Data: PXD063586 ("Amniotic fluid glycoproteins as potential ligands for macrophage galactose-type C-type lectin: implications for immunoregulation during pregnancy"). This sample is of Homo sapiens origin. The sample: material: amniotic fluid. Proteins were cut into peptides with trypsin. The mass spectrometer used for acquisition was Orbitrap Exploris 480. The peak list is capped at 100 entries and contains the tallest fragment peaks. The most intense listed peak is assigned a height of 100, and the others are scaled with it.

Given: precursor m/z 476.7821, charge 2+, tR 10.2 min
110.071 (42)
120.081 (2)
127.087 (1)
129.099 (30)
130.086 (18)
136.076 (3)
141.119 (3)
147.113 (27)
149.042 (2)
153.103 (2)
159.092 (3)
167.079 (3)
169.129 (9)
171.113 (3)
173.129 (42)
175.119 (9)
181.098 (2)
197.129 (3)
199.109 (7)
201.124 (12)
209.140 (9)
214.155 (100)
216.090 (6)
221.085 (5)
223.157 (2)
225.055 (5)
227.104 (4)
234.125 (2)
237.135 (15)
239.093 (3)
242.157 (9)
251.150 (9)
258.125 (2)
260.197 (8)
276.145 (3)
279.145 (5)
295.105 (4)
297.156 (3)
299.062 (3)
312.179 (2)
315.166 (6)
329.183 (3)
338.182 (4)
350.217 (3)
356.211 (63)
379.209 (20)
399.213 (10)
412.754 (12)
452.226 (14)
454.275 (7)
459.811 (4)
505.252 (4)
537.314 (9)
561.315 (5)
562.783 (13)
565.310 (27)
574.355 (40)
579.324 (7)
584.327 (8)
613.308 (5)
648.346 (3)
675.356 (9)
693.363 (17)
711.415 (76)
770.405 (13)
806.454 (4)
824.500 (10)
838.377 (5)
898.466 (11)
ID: [Carbamidomethyl]-ALHVTNIK, probability 0.85
Elemental formula: C42H73N13O12 | Monoisotopic mass: 951.5502 Da | Cleavages seen: 6 of 7 | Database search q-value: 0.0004 | Order not fixed by the main ion series: V4-T5
Peaks accounted for: 147.113 -> y1, 260.197 -> y2, 574.355 -> y5, 711.415 -> y6, 356.211 -> y6^2+, 824.500 -> y7, 412.754 -> y7^2+, 379.209 -> b3, 579.324 -> b5, 693.363 -> b6, 806.454 -> b7, 130.086 -> y1-NH3, 561.315 -> b5-H2O, 675.356 -> b6-H2O, 338.182 -> b6-H2O^2+, 214.155 -> a2, 173.129 -> int(VT-CO), 201.124 -> int(VT), 209.140 -> int(HV-CO), 223.157 -> int(LH-CO), 237.135 -> int(HV), 251.150 -> int(LH), 297.156 -> int(VTN-H2O), 315.166 -> int(VTN), 329.183 -> int(TNI), 350.217 -> int(LHV), 452.226 -> int(HVTN), 110.071 -> Imm-H